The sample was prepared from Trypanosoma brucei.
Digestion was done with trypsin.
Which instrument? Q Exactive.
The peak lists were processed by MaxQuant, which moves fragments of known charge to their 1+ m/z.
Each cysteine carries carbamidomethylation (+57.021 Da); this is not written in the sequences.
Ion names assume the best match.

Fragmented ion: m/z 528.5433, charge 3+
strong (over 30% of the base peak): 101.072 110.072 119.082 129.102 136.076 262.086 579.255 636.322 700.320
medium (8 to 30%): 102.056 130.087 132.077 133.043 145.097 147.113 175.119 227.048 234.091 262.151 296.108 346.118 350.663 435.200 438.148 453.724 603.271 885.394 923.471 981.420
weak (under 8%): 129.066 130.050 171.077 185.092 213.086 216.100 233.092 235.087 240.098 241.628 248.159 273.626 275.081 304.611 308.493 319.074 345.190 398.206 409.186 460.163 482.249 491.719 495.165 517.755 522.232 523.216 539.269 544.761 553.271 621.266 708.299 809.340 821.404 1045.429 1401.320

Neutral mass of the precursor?
1582.608 Da, found by subtracting 1.00728 from the m/z and multiplying the difference by 3.

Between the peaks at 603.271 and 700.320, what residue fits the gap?
The residue mass of proline (P) is 97.053, which matches the gap of 97.049.

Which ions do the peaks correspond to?
700.320 = y6 | 636.322 = y6-CH4SO | 262.086 = b2 | 110.072 = H immonium | 136.076 = Y immonium | 101.072 = Q immonium | 350.663 = y6^2 | 175.119 = y1 | 133.043 = C(cam) immonium | 346.118 = int. CGQ | 262.151 = y2 | 234.091 = a2 | 603.271 = y5 | 885.394 = y8 | 539.269 = y5-CH4SO | 821.404 = y8-CH4SO | 523.216 = y9^2 | 482.249 = y4-CH4SO | 1045.429 = y9 | 273.626 = y4^2 | 345.190 = y3-CH4SO | 495.165 = int. YNCG | 241.628 = y4-CH4SO^2 | 460.163 = int. NCGQ | 409.186 = y3

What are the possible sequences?
- TCYNCGQPGHM[Oxidation]SR (confident)

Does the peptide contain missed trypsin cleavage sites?
There are none.

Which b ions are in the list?
b2.

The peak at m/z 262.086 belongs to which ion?
m/z: 262.086 | Ion: b2 | Description: the first 2 residues (TC), charge 1+

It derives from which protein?
Universal minicircle sequence binding protein (UMSBP), putative (Tb10.70.0800, Q38AZ9), residues 12 to 24.